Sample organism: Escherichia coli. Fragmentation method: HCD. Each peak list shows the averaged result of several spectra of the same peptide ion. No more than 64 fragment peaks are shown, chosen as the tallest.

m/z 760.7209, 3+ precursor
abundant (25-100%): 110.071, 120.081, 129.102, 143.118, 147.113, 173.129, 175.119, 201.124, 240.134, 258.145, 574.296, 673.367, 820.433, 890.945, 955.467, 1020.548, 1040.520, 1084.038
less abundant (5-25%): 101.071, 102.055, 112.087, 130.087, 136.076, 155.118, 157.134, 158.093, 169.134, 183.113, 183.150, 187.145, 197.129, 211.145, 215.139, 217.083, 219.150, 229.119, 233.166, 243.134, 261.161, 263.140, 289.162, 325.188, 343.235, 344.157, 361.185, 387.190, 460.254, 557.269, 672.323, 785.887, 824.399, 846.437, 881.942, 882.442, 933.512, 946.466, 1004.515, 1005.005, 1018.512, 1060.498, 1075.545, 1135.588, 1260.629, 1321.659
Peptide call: LSGLEPLNIGEDSLFVNVGER, carrying a sodium ion in place of a proton (+21.982 Da) at an undetermined site, 0.99
From protein: Methionine synthase (metH, P13009)
Position in protein: 342-362
Assigned peaks:
y16^2+ 890.945
a2 173.129
y1 175.119
Imm-F 120.081
y7 820.433
b2 201.124
b3-H2O 240.134
y5 574.296
y20^2+ 1084.038
y6 673.367
y19^2+ 1040.520
b3 258.145
y9 1020.548
y17^2+ 955.467
y3 361.185
int PL-CO 183.150
b2-H2O 183.113
int PLN 325.188
int LE-CO 215.139
y4 460.254
Imm-E 102.055
int PL 211.145
int LE 243.134
y5-NH3 557.269
y16-NH3^2+ 882.442
int LF-CO 233.166
y8 933.512
y17-H2O^2+ 946.466
y3-NH3 344.157
int SGLE 387.190
int LF 261.161
y16-H2O^2+ 881.942
y1-NH3 158.093
y10 1135.588
y14^2+ 785.887
Imm-R-NH3 112.087
y12^2+ 672.323